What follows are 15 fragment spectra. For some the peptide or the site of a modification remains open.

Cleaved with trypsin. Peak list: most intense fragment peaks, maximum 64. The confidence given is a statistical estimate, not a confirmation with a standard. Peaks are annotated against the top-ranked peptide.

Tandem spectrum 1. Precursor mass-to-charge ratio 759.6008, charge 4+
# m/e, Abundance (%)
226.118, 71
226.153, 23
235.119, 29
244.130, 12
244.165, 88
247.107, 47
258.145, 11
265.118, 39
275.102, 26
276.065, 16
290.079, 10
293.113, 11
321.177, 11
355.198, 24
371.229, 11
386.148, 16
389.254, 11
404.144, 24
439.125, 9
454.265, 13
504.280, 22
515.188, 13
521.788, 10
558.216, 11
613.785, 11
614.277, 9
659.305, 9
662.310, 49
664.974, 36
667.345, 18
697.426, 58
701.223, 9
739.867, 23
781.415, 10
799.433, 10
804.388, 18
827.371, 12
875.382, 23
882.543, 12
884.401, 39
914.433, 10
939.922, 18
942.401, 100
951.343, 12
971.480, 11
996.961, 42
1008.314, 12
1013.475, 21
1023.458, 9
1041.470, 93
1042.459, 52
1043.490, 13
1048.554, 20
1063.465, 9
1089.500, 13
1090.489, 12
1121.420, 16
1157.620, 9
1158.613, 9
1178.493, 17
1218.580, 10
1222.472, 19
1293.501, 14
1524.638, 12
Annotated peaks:
- 942.401: b7
- 1041.470: b8
- 244.165: y2
- 226.118: internal PQ
- 697.426: y6
- 996.961: y17^2+
- 884.401: y15^2+
- 664.974: y17^3+
- 355.198: y3-H2O
- 739.867: y13^2+
- 226.153: y2-H2O
- 504.280: b4
- 1013.475: a8
- 939.922: y16-NH3^2+
- 804.388: y14^2+
- 667.345: b5
- 276.065: internal C(+57.02)D
- 386.148: internal PQC(+57.02)
- 454.265: y4-H2O
- 515.188: internal PQC(+57.02)E
- 827.371: b6
- 244.130: b4-NH3^2+
- 882.543: y8
- 389.254: b3
- 290.079: internal C(+57.02)E
- 521.788: y9^2+
- 1023.458: b8-H2O
- 439.125: internal DYC(+57.02)
Top hit: KLFDYC(+57.02)DVPQC(+57.02)ESSFDC(+57.02)GKPKVEPK isolated at M+2 [firm]
Modifications: carbamidomethylation on C6, carbamidomethylation on C11 and carbamidomethylation on C17
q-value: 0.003

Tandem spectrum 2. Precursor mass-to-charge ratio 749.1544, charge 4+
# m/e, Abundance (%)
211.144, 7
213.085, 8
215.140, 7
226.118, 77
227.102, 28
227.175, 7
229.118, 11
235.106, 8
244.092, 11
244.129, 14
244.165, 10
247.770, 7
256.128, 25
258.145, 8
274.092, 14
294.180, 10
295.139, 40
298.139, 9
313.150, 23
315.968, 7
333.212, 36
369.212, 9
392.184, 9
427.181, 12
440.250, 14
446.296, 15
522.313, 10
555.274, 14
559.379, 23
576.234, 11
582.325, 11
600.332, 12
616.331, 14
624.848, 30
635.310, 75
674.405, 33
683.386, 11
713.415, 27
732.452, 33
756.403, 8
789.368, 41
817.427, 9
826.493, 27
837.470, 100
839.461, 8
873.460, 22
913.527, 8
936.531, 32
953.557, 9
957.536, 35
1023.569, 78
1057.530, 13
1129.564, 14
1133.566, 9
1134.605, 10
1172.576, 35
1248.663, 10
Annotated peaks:
- 837.470: y7
- 1023.569: y9
- 226.118: internal PQ
- 295.139: internal SPQ-H2O
- 333.212: y3
- 957.536: b9
- 674.405: y6
- 936.531: y8
- 624.848: y11^2+
- 227.102: internal PE
- 826.493: b8
- 713.415: b7
- 559.379: y5
- 313.150: internal SPQ
- 873.460: b16^2+
- 446.296: y4
- 244.129: internal DK
- 616.331: y11-NH3^2+
- 427.181: internal PEAE
- 600.332: b6
- 229.118: internal N(+0.98)L
- 582.325: b6-H2O
- 1134.605: y10-NH3
- 1248.663: y11
- 298.139: internal PEA
- 756.403: b14^2+
- 258.145: a3
- 235.106: internal FS
- 215.140: y4-NH3^2+
- 227.175: internal LL
Top hit: AVDKSVLLMKPEAEFSPQSVYN(+0.98)LLSVK [firm]
Modifications: deamidation on N22
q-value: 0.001

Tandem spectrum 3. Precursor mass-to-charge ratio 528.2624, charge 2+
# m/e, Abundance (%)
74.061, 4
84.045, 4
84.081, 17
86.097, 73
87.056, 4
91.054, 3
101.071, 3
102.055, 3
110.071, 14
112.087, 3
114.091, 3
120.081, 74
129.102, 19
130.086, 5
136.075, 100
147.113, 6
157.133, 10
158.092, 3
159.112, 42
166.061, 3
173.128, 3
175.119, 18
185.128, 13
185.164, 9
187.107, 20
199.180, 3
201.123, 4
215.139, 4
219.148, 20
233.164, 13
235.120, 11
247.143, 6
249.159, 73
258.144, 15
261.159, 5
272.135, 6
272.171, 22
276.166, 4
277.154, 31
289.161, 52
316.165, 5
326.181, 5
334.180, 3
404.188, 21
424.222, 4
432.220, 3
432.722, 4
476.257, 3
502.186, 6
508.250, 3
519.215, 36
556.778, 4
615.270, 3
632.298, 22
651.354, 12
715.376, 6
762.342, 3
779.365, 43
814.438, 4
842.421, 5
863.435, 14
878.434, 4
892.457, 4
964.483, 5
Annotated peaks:
- 136.075: imm Y
- 120.081: imm F
- 86.097: imm L/I
- 249.159: a2
- 289.161: y2
- 779.365: y6
- 519.215: y4
- 277.154: b2
- 632.298: y5
- 404.188: y3
- 175.119: y1
- 233.164: internal LF-CO
- 502.186: y4-NH3
- 272.135: y2-NH3
- 261.159: internal LF
- 892.457: y7
- 87.056: imm N
- 424.222: b3
- 112.087: imm R-NH3
- 762.342: y6-NH3
- 158.092: y1-NH3
- 615.270: y5-NH3
Top hit: YLFLN(+0.98)DNR [firm]
Modifications: deamidation on N5
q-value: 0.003

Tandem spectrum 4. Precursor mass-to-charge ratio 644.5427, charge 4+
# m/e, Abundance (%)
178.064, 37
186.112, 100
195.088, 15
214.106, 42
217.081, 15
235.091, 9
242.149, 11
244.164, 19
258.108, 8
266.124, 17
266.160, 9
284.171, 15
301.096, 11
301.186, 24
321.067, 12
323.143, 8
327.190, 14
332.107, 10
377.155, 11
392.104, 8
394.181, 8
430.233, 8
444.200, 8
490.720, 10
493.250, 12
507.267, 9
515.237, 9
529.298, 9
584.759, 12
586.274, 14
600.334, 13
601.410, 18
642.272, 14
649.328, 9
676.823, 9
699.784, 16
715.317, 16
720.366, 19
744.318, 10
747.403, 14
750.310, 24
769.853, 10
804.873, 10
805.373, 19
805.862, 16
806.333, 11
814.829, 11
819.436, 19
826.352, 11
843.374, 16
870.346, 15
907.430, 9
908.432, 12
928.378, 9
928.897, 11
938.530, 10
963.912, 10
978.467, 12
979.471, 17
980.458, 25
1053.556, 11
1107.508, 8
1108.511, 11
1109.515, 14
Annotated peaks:
- 979.471: y9
- 805.862: y14-H2O^2+
- 1109.515: y10 isotope
- 908.432: y8
- 1108.511: y10
- 1107.508: b8
Top hit: NFFTRYDYEEVEAEGANKMMK isolated at M+3 [tentative]; N(+0.98)FFTRYDYEEVEAEGANKMMK isolated at M+2 [speculative]
Either deamidation, or the instrument picked a heavier isotope.

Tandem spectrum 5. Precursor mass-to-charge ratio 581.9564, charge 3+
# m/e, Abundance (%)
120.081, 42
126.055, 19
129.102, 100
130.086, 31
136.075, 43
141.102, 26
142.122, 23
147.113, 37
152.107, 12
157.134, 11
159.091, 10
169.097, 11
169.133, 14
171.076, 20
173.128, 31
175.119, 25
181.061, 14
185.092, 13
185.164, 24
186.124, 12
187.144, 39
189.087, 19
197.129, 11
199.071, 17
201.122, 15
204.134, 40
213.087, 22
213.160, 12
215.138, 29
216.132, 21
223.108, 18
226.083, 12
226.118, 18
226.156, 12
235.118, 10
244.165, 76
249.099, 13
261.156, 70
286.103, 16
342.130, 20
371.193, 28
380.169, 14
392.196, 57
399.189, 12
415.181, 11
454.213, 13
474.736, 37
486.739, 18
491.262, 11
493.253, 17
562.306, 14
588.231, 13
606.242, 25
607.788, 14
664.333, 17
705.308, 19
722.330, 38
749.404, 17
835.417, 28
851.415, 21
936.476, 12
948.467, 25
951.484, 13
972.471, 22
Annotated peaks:
- 129.102: y1-H2O
- 392.196: y3
- 204.134: y2
- 722.330: y6
- 147.113: y1
- 130.086: y1-NH3
- 835.417: y7
- 972.471: y8
- 705.308: y6-NH3
- 189.087: a2
- 486.739: y8^2+
- 493.253: internal LNQH
- 664.333: y11^2+
- 199.071: b2-H2O
- 286.103: b3-H2O
- 607.788: y10^2+
- 562.306: y5
- 380.169: internal NQH
- 399.189: b4-H2O
- 186.124: y2-H2O
- 491.262: y4
Top hit: ESSLLNQHIC(+57.02)AVM(+57.02)GK [fair]

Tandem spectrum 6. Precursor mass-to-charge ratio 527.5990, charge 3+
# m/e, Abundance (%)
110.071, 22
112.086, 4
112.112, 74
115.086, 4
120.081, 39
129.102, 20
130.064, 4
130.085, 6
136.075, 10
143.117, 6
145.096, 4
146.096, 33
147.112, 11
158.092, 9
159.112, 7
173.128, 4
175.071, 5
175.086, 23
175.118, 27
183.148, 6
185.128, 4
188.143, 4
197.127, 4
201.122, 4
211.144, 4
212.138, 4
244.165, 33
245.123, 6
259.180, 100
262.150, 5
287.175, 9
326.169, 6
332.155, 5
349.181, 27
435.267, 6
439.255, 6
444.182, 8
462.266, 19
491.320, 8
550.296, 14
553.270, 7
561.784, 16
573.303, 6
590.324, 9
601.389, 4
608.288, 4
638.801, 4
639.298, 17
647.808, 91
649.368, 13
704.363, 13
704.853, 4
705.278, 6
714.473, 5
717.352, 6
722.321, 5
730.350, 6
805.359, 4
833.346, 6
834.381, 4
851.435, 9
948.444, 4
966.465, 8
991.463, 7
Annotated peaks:
- 259.180: a2
- 647.808: y11^2+
- 120.081: imm F
- 146.096: a1
- 175.118: y1
- 349.181: y3
- 462.266: y4
- 639.298: y11-NH3^2+
- 561.784: y9^2+
- 704.363: y6
- 851.435: y7
- 287.175: b2
- 590.324: y5
- 158.092: y1-NH3
- 966.465: y8
- 444.182: internal GDRD
- 991.463: b8
- 553.270: y9-NH3^2+
- 573.303: y5-NH3
- 245.123: y2-NH3
- 730.350: b6
- 262.150: y2
- 332.155: y3-NH3
- 175.071: internal SS
- 173.128: internal LS-CO
- 638.801: y11-H2O^2+
- 112.086: imm R-NH3
- 201.122: internal LS
- 608.288: b10-NH3^2+
- 948.444: y8-H2O
Top hit: (+26.02)-FLGDRDFNQLSSR [fair]

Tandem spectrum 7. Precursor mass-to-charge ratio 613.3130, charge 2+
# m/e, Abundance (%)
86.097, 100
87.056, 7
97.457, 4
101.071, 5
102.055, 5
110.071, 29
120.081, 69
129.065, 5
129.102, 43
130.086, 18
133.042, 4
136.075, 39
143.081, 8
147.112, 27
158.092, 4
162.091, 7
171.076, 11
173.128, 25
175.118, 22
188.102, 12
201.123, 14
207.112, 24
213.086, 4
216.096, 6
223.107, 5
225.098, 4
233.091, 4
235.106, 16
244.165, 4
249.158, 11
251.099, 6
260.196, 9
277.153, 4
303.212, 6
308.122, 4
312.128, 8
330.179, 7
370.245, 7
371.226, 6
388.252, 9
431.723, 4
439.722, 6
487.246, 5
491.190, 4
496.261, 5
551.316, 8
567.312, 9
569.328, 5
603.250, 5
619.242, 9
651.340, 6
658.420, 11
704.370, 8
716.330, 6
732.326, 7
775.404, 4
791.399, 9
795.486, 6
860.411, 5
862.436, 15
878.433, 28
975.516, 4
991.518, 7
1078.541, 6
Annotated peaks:
- 86.097: imm L/I
- 120.081: imm F
- 129.102: y1-H2O
- 136.075: imm Y
- 110.071: imm H
- 878.433: y7
- 147.112: y1
- 173.128: internal SI-CO
- 207.112: a2
- 130.086: y1-NH3
- 235.106: b2
- 201.123: internal SI
- 260.196: y2
- 791.399: y6
- 388.252: y3
- 704.370: y5
- 551.316: y4
- 991.518: y8
- 370.245: y3-H2O
- 330.179: b3-H2O
- 439.722: y7^2+
- 1078.541: y9
- 371.226: y3-NH3
- 496.261: y8^2+
- 101.071: imm Q
- 491.190: internal SSH(+15.99)Y
Top hit: FSISSH(+15.99)YQLK [fair]

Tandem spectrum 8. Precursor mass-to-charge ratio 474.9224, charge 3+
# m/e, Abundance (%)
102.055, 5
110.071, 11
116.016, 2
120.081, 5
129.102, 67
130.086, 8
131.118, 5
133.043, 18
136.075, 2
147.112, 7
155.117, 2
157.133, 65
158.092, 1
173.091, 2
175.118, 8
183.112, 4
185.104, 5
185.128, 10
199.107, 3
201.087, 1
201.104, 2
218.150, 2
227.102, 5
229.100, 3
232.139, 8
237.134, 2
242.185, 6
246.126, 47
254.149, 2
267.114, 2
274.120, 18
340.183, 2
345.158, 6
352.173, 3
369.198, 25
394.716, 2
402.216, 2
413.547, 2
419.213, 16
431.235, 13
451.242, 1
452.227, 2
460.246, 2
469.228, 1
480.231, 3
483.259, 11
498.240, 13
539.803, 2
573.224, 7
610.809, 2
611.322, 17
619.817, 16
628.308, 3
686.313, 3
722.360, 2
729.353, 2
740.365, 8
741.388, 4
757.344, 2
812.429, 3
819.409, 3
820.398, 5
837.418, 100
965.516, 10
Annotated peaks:
- 837.418: y7
- 157.133: a2
- 246.126: internal LC(+57.02)-CO
- 369.198: y3
- 133.043: imm C(cam)
- 274.120: internal LC(+57.02)
- 611.322: y5
- 619.817: y10^2+
- 419.213: y7^2+
- 498.240: y4
- 110.071: imm H
- 483.259: y8^2+
- 185.128: b2
- 965.516: y8
- 175.118: y1
- 740.365: y6
- 232.139: y2
- 345.158: b3
- 242.185: internal LK
- 227.102: internal PE
- 185.104: y3^2+
- 102.055: imm E
- 820.398: y7-NH3
- 819.409: y7-H2O
- 480.231: y4-H2O
- 812.429: b7
- 199.107: internal PE-CO
- 352.173: y3-NH3
- 413.547: y10^3+
- 610.809: y10-H2O^2+
- 402.216: internal C(+57.02)LK
- 340.183: internal PEI
- 539.803: y9^2+
- 722.360: y6-H2O
- 469.228: internal PEIE
- 158.092: y1-NH3
- 451.242: y11^3+
Top hit: ALC(+57.02)LKPEIEHGR [fair]

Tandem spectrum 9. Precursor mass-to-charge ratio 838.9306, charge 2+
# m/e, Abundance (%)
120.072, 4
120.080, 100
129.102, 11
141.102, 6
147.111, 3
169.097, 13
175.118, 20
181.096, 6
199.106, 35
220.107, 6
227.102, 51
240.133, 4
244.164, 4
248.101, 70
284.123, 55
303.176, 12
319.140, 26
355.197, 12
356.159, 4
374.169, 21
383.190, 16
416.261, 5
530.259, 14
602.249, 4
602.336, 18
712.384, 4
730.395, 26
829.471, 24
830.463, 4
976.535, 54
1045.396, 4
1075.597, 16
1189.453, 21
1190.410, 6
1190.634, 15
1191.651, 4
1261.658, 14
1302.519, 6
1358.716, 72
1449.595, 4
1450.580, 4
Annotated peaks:
- 120.080: imm F
- 1358.716: y11
- 248.101: b2
- 284.123: internal PAD
- 976.535: y7
- 730.395: y5
- 319.140: b3
- 829.471: y6
- 175.118: y1
- 602.336: y4
- 383.190: internal PADV
- 1075.597: y8
- 1190.634: y9
- 1261.658: y10
- 530.259: internal PADVF
- 169.097: internal AP
- 303.176: y2
- 141.102: internal AP-CO
- 220.107: a2
- 416.261: y3
- 602.249: b6
- 240.133: internal APA
Top hit: (+43.01)-GFAPADVFVQWLQR [good]
Modifications: carbamylation on the N-terminus
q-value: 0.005

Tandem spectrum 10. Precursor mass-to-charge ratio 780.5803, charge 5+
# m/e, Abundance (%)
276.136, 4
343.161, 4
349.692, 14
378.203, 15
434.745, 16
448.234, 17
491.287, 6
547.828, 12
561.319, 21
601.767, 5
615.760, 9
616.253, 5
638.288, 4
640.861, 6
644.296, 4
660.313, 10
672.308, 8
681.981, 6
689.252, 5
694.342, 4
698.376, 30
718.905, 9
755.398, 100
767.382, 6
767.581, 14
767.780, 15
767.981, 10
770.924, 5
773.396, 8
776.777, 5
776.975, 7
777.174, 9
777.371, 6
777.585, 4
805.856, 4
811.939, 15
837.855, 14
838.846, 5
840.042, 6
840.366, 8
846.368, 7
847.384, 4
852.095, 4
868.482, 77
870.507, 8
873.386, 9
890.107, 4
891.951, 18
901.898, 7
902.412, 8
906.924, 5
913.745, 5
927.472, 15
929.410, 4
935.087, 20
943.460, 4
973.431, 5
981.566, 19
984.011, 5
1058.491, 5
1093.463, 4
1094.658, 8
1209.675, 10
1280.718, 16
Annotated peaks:
- 755.398: y6
- 868.482: y7
- 698.376: y5
- 561.319: y4
- 935.087: b26^3+
- 981.566: y8
- 891.951: y16^2+
- 448.234: y3
- 434.745: y7^2+
- 1280.718: y11
- 767.780: p-CH4SO^5+ 2nd isotope
- 927.472: y17^2+
- 811.939: y15^2+
- 378.203: y6^2+
- 349.692: y5^2+
- 767.581: p-CH4SO^5+ isotope
- 837.855: b15^2+
- 547.828: y9^2+
- 1209.675: y10
- 660.313: b7
- 767.981: p-CH4SO^5+ 3rd isotope
- 777.174: p-NH3^5+ 2nd isotope
- 615.760: b11^2+
- 718.905: y13^2+
- 672.308: b12^2+
- 1094.658: y9
- 773.396: b8
- 901.898: b16^2+
- 776.975: p-NH3^5+ isotope
- 777.371: p-NH3^5+ 3rd isotope
- 640.861: y11^2+
- 767.382: p-CH4SO^5+
- 681.981: b18^3+
- 840.042: b23^3+
- 491.287: y8^2+
- 984.011: y18^2+
- 776.777: p-NH3^5+
- 852.095: y23^3+
- 276.136: b2
- 644.296: b17^3+
- 1093.463: b10
- 343.161: internal GEGV
Top hit: KM(+15.99)ANAGAIC(+57.02)C(+57.02)HLSEDKQLAC(+57.02)GEGVADLIIGHLC(+57.02)IR isolated at M+2 [good]
Modifications: oxidation on M2, carbamidomethylation on C9, carbamidomethylation on C10, carbamidomethylation on C20 and carbamidomethylation on C33
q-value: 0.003

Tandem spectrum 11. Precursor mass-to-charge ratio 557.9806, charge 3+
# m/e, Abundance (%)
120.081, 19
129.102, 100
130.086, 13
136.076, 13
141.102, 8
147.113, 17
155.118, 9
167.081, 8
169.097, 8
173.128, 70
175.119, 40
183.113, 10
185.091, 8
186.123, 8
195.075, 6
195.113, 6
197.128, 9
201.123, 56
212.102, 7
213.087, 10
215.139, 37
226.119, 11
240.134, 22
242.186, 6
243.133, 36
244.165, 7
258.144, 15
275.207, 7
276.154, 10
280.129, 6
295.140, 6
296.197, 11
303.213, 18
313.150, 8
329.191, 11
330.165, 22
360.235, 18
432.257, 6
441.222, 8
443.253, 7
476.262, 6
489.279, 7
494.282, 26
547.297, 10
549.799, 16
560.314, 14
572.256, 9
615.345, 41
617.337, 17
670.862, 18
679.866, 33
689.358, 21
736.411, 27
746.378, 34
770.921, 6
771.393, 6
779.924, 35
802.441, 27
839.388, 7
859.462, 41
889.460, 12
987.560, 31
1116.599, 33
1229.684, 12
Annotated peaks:
- 173.128: a2
- 201.123: b2
- 615.345: y9^2+
- 859.462: y6
- 175.119: y1
- 215.139: internal LE-CO
- 243.133: internal LE
- 779.924: y12^2+
- 746.378: y5
- 679.866: y10^2+
- 1116.599: y8
- 987.560: y7
- 736.411: y11^2+
- 494.282: y7^2+
- 330.165: internal SLE
- 240.134: internal EK-H2O
- 360.235: y2
- 670.862: y10-H2O^2+
- 617.337: y4
- 549.799: y8-H2O^2+
- 258.144: internal EK
- 1229.684: y9
- 296.197: b3-H2O
- 183.113: b2-H2O
- 489.279: y3
- 443.253: b4
- 242.186: internal KL
- 770.921: y12-H2O^2+
Top hit: LSLEIEKLEQEK(+57.02)R [speculative]; LSLEIEK(+57.02)LEQEKR [speculative]; LSLEIEKLE(+57.02)QEKR [speculative]; LSLEIEKLEQE(+57.02)KR [speculative]
The site of the modification is ambiguous.

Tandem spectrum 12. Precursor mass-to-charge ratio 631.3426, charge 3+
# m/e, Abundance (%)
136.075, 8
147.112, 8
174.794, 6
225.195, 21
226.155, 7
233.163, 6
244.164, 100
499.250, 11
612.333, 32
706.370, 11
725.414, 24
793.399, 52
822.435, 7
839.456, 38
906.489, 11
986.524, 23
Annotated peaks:
- 244.164: y2
- 793.399: y7
- 839.456: b8
- 612.333: b6
- 725.414: b7
- 986.524: b9
- 706.370: y6
- 906.489: y8
- 499.250: b5
- 147.112: y1
- 822.435: b8-NH3
- 226.155: b2
Top hit: (+26.02)-KAGTDLLNFLSSFIDPK [fair]

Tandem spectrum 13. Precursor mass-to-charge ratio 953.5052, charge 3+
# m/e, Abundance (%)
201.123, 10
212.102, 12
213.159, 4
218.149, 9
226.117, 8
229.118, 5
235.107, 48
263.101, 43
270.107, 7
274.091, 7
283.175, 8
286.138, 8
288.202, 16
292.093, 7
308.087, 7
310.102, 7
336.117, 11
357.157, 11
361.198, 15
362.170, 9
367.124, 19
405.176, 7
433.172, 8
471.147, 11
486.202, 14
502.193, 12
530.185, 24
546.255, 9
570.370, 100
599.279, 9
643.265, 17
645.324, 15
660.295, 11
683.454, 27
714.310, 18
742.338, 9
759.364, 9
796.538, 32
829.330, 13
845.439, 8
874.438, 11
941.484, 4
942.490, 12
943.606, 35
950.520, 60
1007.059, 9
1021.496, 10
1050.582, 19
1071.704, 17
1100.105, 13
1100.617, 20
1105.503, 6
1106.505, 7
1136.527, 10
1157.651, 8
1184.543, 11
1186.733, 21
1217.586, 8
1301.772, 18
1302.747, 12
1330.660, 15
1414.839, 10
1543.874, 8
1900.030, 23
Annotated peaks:
- 570.370: y5
- 950.520: y16^2+
- 943.606: y8
- 796.538: y7
- 683.454: y6
- 530.185: b5-NH3
- 1900.030: y16
- 1186.733: y10
- 1050.582: y18^2+
- 367.124: b4-NH3
- 714.310: internal PMQELD
- 1071.704: y9
- 643.265: b6-NH3
- 645.324: internal PN(+0.98)GYLV
- 486.202: internal PMQE
- 1100.105: y19^2+
- 212.102: b2
- 660.295: b6
- 357.157: internal PMQ
- 336.117: internal N(+0.98)GY
- 1414.839: y12
- 201.123: internal SI
- 1007.059: y17^2+
- 742.338: b7-NH3
- 546.255: internal PN(+0.98)GYL
- 759.364: b7
- 1543.874: y13
- 433.172: internal PN(+0.98)GY
- 310.102: b3-NH3
- 270.107: internal PN(+0.98)G
- 229.118: internal LD
- 213.159: internal LV
Top hit: NPN(+0.98)GYLVSIPMQELDDKFIIPGLKR [good]
Modifications: deamidation on N3
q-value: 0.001

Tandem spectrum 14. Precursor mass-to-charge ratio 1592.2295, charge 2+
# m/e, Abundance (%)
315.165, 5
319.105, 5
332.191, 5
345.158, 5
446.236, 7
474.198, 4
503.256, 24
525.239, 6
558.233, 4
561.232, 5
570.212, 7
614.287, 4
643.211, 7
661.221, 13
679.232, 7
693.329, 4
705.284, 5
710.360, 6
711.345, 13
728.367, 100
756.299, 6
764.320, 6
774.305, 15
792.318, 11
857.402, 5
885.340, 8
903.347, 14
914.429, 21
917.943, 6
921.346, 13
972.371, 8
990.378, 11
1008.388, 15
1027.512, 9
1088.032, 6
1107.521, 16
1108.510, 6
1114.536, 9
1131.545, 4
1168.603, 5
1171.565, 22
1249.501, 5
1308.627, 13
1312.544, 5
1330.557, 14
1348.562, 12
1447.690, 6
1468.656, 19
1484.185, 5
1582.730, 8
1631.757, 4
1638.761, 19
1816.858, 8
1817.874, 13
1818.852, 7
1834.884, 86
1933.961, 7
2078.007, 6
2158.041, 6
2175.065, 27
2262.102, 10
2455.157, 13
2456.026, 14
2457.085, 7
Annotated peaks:
- 728.367: y7
- 1834.884: y18
- 2175.065: y22
- 503.256: y5
- 1171.565: y12
- 914.429: y9
- 1638.761: y16
- 1468.656: y14
- 1008.388: b10
- 774.305: b8-H2O
- 1330.557: b14-H2O
- 903.347: b9-H2O
- 1308.627: y13
- 711.345: y7-NH3
- 1817.874: y18-NH3
- 661.221: b7-H2O
- 1348.562: b14
- 990.378: b10-H2O
- 792.318: b8
- 2262.102: y23
- 1027.512: y10
- 1114.536: y11
- 1582.730: p-H2O^2+
- 1816.858: y18-H2O
- 679.232: b7
- 446.236: y4
- 1933.961: y19
- 2078.007: y21
- 1088.032: y22^2+
- 917.943: y18^2+
- 525.239: internal PQGNQ
- 2158.041: y22-NH3
- 764.320: a8
- 1249.501: b13
- 319.105: internal SC(+57.02)A
- 332.191: y3
- 857.402: y8
- 315.165: y3-NH3
- 345.158: internal C(+57.02)AL
- 474.198: internal C(+57.02)ALE
- 1131.545: y23^2+
- 614.287: y6-NH3
Top hit: SEGSSC(+57.02)ALESPGSVPVGIC(+57.02)HGSLGEPQGNQGK isolated at M+1 [firm]
Modifications: carbamidomethylation on C6 and carbamidomethylation on C19
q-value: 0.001

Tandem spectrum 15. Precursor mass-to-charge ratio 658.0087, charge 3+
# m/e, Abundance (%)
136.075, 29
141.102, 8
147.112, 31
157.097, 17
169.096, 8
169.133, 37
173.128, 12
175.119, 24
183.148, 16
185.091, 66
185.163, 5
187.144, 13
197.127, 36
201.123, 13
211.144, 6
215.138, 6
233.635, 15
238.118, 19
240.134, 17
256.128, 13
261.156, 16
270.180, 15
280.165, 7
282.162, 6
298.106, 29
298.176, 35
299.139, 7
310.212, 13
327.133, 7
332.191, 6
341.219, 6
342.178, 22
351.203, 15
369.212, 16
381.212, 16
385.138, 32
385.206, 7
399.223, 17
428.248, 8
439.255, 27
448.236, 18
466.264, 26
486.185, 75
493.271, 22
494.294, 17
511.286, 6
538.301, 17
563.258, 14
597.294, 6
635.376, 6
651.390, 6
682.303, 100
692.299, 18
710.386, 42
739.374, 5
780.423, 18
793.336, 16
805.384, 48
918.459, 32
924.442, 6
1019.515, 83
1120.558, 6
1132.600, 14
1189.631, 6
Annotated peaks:
- 682.303: y6
- 486.185: y4
- 298.176: internal SIP
- 385.138: y3
- 147.112: y1
- 298.106: y2
- 439.255: internal PVLE
- 466.264: internal PASIP
- 493.271: b6-H2O
- 342.178: internal PPF
- 238.118: internal PAS-H2O
- 538.301: internal PPFPV
- 240.134: b3
- 369.212: internal PASI
- 793.336: y7-H2O
- 256.128: internal PAS
- 310.212: internal PVL
- 385.206: internal PVTS
- 280.165: internal SIP-H2O
- 1120.558: y10
- 511.286: b6
- 635.376: internal PVLEPV
Top hit: AAPASIPPFPVLEPVTSC(+47.98)K [good]
Modifications: trioxidation on C18
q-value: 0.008